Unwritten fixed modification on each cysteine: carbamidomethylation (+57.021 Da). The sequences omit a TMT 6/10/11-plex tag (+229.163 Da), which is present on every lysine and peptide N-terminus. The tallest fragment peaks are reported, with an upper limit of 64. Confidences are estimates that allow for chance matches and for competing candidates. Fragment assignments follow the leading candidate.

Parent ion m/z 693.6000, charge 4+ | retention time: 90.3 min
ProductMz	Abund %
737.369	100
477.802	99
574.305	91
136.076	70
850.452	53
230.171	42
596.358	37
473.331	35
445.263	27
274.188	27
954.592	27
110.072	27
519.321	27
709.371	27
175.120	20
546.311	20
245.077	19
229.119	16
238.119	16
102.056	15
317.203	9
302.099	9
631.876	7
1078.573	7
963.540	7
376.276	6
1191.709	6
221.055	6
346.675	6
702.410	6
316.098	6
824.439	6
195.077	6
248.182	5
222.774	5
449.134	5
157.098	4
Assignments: 175.120 is y(1), 274.188 is y(2), 954.592 is y(6), 477.802 is y(6)^2+, 317.203 is b(1), 445.263 is b(2), 574.305 is b(3), 737.369 is b(4), 850.452 is b(5), 963.540 is b(6), 1078.573 is b(7), 519.321 is y(7)-98^2+, 1191.709 is y(9)-98, 596.358 is y(9)-98^2+, 631.876 is y(10)-98^2+, 546.311 is a(3), 709.371 is a(4), 229.119 is int(LD), 245.077 is int(DE), 302.099 is int(DEG), 449.134 is int(DEGM[+15.9949]), 102.056 is Imm-E, 136.076 is Imm-Y, 230.171 is tag ion
Sequence: SQEYLLDEGM[+15.9949]APGT[+79.9663]PPKEVR (high, 99%)
Mods: oxidation on M10 and phosphorylation on T14
Molecular formula: C112[13C]8H194N27[15N]2O41PS
Theoretical neutral mass: 2770.3654 Da
Mass error: +2.0 ppm
Backbone bonds with an ion: 10 of 19
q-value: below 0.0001
Species: Mus musculus
Precursor neutral mass: 2770.371 Da
Order not shown by the fragments: E8-T14, P15-E18

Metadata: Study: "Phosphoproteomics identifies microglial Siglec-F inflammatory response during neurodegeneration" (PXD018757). The sample was prepared from Mus musculus. The sample: method: TMT labelled, phosphopeptide enrichment, LC-MS/MS. The protein sample was treated with trypsin for digestion. Fragmentation used: HCD.